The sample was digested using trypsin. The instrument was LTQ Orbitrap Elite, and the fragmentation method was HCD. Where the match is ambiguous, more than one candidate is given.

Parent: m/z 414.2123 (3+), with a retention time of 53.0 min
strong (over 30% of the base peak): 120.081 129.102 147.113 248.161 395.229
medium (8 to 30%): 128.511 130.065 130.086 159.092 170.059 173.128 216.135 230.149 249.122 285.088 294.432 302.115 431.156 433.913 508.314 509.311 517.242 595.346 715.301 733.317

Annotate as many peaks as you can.
y1 147.113
y2 248.161
y3 395.229
y4 508.314
y5 595.346
b2 216.135
b4 517.242
b6 733.317
y1-H2O 129.102
y1-NH3 130.086
y2-H2O 230.149
b6-H2O 715.301
FT internal 249.122
WD internal 302.115
WDE internal 431.156
imm. F 120.081
imm. W 159.092

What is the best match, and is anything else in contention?
#1 SKWDESIFTK (very high)